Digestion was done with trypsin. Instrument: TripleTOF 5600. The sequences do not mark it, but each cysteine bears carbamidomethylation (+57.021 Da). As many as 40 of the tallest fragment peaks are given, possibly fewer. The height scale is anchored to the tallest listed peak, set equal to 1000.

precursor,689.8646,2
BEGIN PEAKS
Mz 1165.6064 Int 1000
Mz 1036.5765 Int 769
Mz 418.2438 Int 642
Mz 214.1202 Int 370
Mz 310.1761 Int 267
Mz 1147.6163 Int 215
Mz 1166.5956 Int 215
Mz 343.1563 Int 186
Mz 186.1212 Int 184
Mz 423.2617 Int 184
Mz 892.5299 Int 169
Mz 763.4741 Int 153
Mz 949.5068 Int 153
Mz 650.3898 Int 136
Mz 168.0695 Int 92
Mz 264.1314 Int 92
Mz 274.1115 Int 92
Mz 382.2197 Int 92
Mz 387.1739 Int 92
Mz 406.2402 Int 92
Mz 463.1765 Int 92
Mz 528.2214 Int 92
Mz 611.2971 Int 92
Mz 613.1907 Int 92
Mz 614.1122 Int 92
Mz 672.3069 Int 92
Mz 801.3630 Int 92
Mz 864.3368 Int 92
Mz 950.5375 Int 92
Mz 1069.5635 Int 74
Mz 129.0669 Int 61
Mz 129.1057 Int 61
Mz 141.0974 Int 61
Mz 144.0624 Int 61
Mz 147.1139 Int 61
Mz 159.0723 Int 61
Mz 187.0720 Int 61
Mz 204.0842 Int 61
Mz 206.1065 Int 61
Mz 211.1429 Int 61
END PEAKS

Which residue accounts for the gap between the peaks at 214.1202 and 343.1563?
The step is 129.0361; glutamate (E) has residue mass 129.0426 and matches it.

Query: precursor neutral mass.
Subtract 1.00728 from the m/z and multiply the result by 2: 1377.715 Da.

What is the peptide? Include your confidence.
1. NVESGEINILYK (near certain, 99%)

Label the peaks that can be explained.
{"147.1139": "y1", "310.1761": "y2", "423.2617": "y3", "650.3898": "y5", "763.4741": "y6", "892.5299": "y7", "1036.5765": "y9", "1165.6064": "y10", "214.1202": "b2", "343.1563": "b3", "1069.5635": "b10", "406.2402": "y3-NH3", "1147.6163": "y10-H2O", "186.1212": "a2", "187.0720": "int(GE)"}